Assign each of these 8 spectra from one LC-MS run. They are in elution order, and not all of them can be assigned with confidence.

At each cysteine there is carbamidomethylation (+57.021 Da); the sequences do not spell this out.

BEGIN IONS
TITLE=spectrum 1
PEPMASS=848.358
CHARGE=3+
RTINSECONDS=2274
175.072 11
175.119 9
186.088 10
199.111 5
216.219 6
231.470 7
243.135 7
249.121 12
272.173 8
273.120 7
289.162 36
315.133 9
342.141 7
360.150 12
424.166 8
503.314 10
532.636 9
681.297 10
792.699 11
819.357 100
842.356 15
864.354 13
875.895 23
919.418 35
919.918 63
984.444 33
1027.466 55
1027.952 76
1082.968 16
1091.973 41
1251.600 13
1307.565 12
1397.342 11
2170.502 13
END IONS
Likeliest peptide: SSGQESESIPEYTAEEEREDNR at M+1 (confidence 0.35); else other (confidence 0.65)
Identified fragments: b2 at 175.072 | y1 at 175.119 | internal-GQ at 186.088 | internal-SGQ at 273.120 | y2 at 289.162 | b4-H2O at 342.141 | b4 at 360.150 | y13++ at 819.357 | parent-NH3+++ at 842.356 | y14++ at 875.895 | y15++ at 919.418 | y15++ iso1 at 919.918 | y18-H2O++ at 1082.968 | y18++ at 1091.973

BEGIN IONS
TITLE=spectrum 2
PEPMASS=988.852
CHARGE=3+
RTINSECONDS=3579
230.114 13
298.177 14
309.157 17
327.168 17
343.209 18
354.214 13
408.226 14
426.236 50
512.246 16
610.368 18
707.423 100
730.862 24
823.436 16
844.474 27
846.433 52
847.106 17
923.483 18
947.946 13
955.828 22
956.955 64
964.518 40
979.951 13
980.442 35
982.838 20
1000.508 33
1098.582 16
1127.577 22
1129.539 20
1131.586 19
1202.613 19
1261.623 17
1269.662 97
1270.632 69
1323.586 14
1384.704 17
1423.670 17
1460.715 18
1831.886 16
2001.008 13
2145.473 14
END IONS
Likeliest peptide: VPTQPTSGPVPTTQIQ[Deamidated]EASAEHPPAVAPR (confidence 0.50); else VPTQPTSGPVPTTQIQEASAEHPPAVAPR at M+1 (confidence 0.35); else other (confidence 0.15)
A deamidated peptide is hard to tell from a heavier isotope of the unmodified one.
Identified fragments (first sequence): internal-TQ at 230.114 | b3 at 298.177 | internal-PTQ-H2O at 309.157 | internal-PTQ at 327.168 | y3 at 343.209 | y7++ at 354.214 | b4-H2O at 408.226 | b4 at 426.236 | y6 at 610.368 | y7 at 707.423 | y14++ at 730.862 | y8 at 844.474 | b10 at 964.518 | parent-H2O+++ at 982.838 | y22++ at 1127.577 | b22++ at 1129.539 | y11 at 1131.586 | y12 at 1202.613 | y25-NH3++ at 1261.623 | y27++ at 1384.704 | y14 at 1460.715 | y19 at 2001.008

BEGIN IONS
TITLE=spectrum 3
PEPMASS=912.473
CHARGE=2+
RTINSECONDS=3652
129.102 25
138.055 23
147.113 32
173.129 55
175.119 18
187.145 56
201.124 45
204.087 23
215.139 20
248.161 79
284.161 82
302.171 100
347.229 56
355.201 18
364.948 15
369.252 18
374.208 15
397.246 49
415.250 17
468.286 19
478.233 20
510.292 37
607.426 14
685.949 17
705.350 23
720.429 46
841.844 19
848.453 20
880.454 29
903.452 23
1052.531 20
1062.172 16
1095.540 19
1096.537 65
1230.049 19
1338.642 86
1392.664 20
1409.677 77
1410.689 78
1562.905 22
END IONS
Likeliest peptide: SITIANQTN[Deamidated]CPLYVTK (confidence 0.80); else SITIAN[Deamidated]QTNCPLYVTK (confidence 0.10); else SITIANQ[Deamidated]TNCPLYVTK (confidence 0.05)
Same sequence; the site is what is uncertain.
Identified fragments (first sequence): y1-H2O at 129.102 | y1 at 147.113 | a2 at 173.129 | internal-IT-CO at 187.145 | b2 at 201.124 | internal-IT at 215.139 | y2 at 248.161 | b3-H2O at 284.161 | b3 at 302.171 | y3 at 347.229 | internal-PLY at 374.208 | b4-H2O at 397.246 | b4 at 415.250 | b5-H2O at 468.286 | y4 at 510.292 | y12++ at 705.350 | y6 at 720.429 | y7 at 880.454 | parent-H2O++ at 903.452 | y9 at 1096.537 | y11 at 1338.642 | y12 at 1409.677 | y12 iso1 at 1410.689

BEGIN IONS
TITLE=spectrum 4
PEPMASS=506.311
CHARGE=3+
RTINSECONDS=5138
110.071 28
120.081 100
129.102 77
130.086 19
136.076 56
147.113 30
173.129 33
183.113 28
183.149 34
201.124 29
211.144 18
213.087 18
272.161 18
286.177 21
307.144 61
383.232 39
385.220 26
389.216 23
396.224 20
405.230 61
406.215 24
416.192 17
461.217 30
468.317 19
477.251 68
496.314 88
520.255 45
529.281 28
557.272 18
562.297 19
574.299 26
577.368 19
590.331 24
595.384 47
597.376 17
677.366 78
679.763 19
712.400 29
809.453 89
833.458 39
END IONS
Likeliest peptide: PLTALVLPDVLHTK (confidence 0.99)
Identified fragments: imm H at 110.071 | y1-H2O at 129.102 | y1-NH3 at 130.086 | y1 at 147.113 | a2 at 183.149 | b2 at 211.144 | internal-LTA at 286.177 | b4 at 383.232 | y3 at 385.220 | y7-H2O++ at 396.224 | y7++ at 405.230 | a5 at 468.317 | b5 at 496.314 | internal-PDVLH at 562.297 | b6-H2O at 577.368 | b6 at 595.384 | y5 at 597.376 | y6 at 712.400 | y7 at 809.453

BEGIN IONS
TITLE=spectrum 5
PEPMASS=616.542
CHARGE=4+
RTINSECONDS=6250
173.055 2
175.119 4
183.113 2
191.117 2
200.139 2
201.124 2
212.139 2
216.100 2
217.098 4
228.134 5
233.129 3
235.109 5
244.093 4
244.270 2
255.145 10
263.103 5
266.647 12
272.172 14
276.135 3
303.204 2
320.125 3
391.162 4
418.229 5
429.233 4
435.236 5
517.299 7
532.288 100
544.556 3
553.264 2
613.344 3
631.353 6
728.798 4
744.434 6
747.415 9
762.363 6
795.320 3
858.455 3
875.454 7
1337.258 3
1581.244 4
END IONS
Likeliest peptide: SRCSSIGVQDSEFPDHQPYPR at M+1 (confidence 0.55); else other (confidence 0.45)
Identified fragments: y1 at 175.119 | internal-SI-H2O at 183.113 | internal-VQ-CO at 200.139 | internal-SI at 201.124 | internal-QD-CO at 216.100 | internal-VQ at 228.134 | internal-QD at 244.093 | y2-NH3 at 255.145 | y4++ at 266.647 | y2 at 272.172 | y3 at 435.236 | y4 at 532.288

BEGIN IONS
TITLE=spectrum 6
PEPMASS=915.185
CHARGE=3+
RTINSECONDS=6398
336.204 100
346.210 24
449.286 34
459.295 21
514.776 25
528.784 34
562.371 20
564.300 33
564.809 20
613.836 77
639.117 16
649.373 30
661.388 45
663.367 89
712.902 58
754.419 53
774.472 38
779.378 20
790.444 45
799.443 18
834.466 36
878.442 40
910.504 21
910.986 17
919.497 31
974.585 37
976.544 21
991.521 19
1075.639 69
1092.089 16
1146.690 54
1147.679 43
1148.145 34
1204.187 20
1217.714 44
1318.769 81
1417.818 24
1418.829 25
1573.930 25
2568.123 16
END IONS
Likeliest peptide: VVHLLNDQHLGVVTAATSLITTLAQK at M+1 (confidence 0.90)
Identified fragments: b3 at 336.204 | y3 at 346.210 | b4 at 449.286 | y4 at 459.295 | b9++ at 528.784 | b5 at 562.371 | b11++ at 613.836 | y6 at 661.388 | b12++ at 663.367 | b13++ at 712.902 | b14-H2O++ at 754.419 | y7 at 774.472 | b15-NH3++ at 790.444 | b16++ at 834.466 | b8 at 919.497 | y9 at 974.585 | y19++ at 976.544 | y10 at 1075.639 | y11 at 1146.690 | y23++ at 1204.187 | y12 at 1217.714 | y13 at 1318.769 | y14 at 1417.818 | y14 iso1 at 1418.829 | y16 at 1573.930

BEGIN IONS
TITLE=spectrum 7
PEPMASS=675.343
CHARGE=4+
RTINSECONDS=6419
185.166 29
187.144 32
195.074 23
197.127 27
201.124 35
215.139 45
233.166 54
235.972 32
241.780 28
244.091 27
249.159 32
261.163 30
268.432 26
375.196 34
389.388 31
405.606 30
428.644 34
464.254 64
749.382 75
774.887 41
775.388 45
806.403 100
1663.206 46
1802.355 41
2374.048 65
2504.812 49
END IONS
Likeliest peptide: VTNGELLAQYMAEAASELGPSTPYGK at M+1 (confidence 0.40); else VTN[Deamidated]GELLAQYMAEAASELGPSTPYGK (confidence 0.20); else other (confidence 0.40)
A deamidated peptide is hard to tell from a heavier isotope of the unmodified one.
Identified fragments (first sequence): b2 at 201.124 | y7++ at 375.196 | y4 at 464.254 | y7 at 749.382 | y8 at 806.403

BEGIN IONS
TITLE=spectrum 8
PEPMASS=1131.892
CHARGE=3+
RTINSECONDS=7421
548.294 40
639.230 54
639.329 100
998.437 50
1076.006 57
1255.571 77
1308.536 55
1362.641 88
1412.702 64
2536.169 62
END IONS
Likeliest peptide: GVVESVVTIEDDFITVVQ[Deamidated]TTTDEGESGSHSVR (confidence 0.40); else other (confidence 0.60)
Identified fragments: y20++ at 1076.006 | y23++ at 1255.571 | y25++ at 1362.641 | b24 at 2536.169

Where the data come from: The biological source of the sample is Mus musculus. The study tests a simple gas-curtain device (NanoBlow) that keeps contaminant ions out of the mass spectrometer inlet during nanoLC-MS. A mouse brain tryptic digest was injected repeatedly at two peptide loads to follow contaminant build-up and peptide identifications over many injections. Whole mouse brain lysed in SDC, reduced/alkylated, trypsin digested, HLB-SPE cleanup; Easy-nLC 1000 with 7 cm C18-AQ column, 12 or 120 min gradients, Q Exactive positive mode, top-15 DDA HCD. Experimental condition: material: brain tryptic digest; dose: 100 ng peptide injected. The proteins were cleaved with trypsin. MS2 spectra: HCD, acquired on Q Exactive.